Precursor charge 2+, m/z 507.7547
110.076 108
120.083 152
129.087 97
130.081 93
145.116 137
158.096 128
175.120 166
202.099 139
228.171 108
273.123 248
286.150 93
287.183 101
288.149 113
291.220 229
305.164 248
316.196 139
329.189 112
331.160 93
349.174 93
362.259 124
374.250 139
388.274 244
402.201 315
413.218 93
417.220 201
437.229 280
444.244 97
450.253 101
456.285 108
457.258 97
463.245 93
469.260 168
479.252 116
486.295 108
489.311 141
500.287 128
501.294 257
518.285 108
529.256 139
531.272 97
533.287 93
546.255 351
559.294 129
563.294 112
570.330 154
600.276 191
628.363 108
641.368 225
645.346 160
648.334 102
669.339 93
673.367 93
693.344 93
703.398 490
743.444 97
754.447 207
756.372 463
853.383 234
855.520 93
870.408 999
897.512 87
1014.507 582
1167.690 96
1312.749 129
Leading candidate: (itraq4)-NSAEFFR, 0.99
Modifications: an iTRAQ 4-plex tag on the N-terminus
Chemical formula: C43[13C]3H67N12[15N]O13
Monoisotopic mass: 1013.5052 Da
Mass error: -10.2 ppm
Backbone bonds with an ion: 6 of 6
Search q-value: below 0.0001
Protein's organism: Acidithiobacillus ferrooxidans
Order taken from the database: none
What each peak is:
- 175.120: y1+
- 469.260: y3+
- 669.339: y5+
- 756.372: y6+
- 417.220: b3+
- 693.344: b5+
- 158.096: y1-NH3+
- 305.164: y2-NH3+
- 120.083: immonium F

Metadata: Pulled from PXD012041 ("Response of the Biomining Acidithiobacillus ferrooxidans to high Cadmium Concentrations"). Species of origin: Acidithiobacillus ferrooxidans ATCC 53993. Sample details: strain: ATCC 53993; material: cells; itraq mix: control (114), adapted to 100 mM CdSO4 (115), 60 min shock in 75 mM CdSO4 (116). The protease used was trypsin. The measurements were made on TripleTOF 5600.